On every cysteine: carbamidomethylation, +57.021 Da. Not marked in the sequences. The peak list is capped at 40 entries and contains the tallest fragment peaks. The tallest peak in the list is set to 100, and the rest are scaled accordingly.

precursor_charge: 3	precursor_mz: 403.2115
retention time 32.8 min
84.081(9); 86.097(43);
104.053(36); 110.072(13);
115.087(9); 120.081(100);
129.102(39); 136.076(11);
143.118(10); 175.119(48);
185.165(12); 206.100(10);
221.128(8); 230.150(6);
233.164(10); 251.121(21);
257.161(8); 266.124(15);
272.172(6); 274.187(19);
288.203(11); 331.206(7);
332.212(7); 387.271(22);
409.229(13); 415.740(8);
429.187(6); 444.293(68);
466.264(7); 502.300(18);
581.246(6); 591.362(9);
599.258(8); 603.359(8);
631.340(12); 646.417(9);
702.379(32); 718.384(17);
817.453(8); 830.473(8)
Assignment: GAHYSTFGLVR [0.99]
Calculated mass: 1206.6146 Da | Share of listed intensity explained: 52% | Bonds covered: 7 of 10 | Protein match: Nucleotide pyrophosphatase (FRAAL6035, Q0RD15) | Location: 359-369 | Organism: Frankia alni | Observed mass: 1206.613 Da
Peak identities:
84.081(9) ?; 86.097(43) immonium L/I;
104.053(36) ?; 110.072(13) immonium H;
115.087(9) ?; 120.081(100) immonium F;
129.102(39) ?; 136.076(11) immonium Y;
143.118(10) ?; 175.119(48) y1+;
185.165(12) ?; 206.100(10) ?;
221.128(8) ?; 230.150(6) ?;
233.164(10) ?; 251.121(21) ?;
257.161(8) y2-NH3+; 266.124(15) b3+;
272.172(6) ?; 274.187(19) y2+;
288.203(11) ?; 331.206(7) ?;
332.212(7) ?; 387.271(22) y3+;
409.229(13) ?; 415.740(8) ?;
429.187(6) b4+; 444.293(68) y4+;
466.264(7) ?; 502.300(18) ?;
581.246(6) ?; 591.362(9) y5+;
599.258(8) b6-H2O+; 603.359(8) ?;
631.340(12) ?; 646.417(9) ?;
702.379(32) ?; 718.384(17) ?;
817.453(8) ?; 830.473(8) ?
Likely also present: MFTKAEDVLR, 3+, precursor 403.88. Ions: y2+ 288.20, y4+ 502.30, y5+ 631.34, y6+ 702.38, y7+ 830.47

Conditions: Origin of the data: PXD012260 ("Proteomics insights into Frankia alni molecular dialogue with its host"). Sample origin: Frankia alni ACN14a. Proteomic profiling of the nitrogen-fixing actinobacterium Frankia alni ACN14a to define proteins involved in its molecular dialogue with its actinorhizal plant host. The sample: strain: ACN14a. Protein cleavage by trypsin. Measurements were performed with Q Exactive as the instrument.